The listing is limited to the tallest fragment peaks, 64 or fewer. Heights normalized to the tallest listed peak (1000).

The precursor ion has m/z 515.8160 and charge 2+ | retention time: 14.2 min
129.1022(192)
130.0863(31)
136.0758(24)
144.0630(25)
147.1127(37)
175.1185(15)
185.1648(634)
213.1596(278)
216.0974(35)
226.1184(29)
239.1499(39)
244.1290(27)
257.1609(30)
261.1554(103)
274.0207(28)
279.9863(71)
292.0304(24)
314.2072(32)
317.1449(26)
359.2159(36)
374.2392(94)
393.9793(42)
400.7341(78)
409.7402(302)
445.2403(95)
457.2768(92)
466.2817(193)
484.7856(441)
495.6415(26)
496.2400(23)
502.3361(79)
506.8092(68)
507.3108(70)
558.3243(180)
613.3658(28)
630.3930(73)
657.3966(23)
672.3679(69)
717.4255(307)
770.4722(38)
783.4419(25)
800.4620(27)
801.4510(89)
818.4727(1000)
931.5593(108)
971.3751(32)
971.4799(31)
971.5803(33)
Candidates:
1) VLTSQKINK - near certain
PTMs: none; Chemical formula: C45H83N13O14; Calculated monoisotopic mass: 1029.6182 Da; Precursor error: -0.8 ppm; Explained intensity: 78%; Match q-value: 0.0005; Source protein: TOG domain-containing protein (SS50377_15017, V6LKV5); Taxon: Spironucleus salmonicida; Observed mass: 1029.617 Da; Order not fixed by the main ion series: none
Explained peaks:
y7: 818.4727
a2: 185.1648
y6: 717.4255
y7^2: 409.7402
b2: 213.1596
y8^2: 466.2817
y1-18: 129.1022
y8: 931.5593
y2: 261.1554
internal-TSQK: 445.2403
y3: 374.2392
y8-18^2: 457.2768
y7-17: 801.4510
y4: 502.3361
y7-18^2: 400.7341
y5: 630.3930
precursor-18^2 M+1: 507.3108
precursor-18^2: 506.8092
b7: 770.4722
y1: 147.1127
y6^2: 359.2159
internal-SQ: 216.0974
b3: 314.2072
y1-17: 130.0863
internal-QK: 257.1609
y5-17: 613.3658
y7-18: 800.4620
y2-17: 244.1290
internal-TSQ: 317.1449
b6: 657.3966

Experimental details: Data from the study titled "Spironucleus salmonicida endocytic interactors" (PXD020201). Sample organism: Spironucleus salmonicida. Sample details: extract: native anti-HA co-immunoprecipitation eluate. Protein digestion was performed with trypsin. The data come from Orbitrap Fusion Lumos.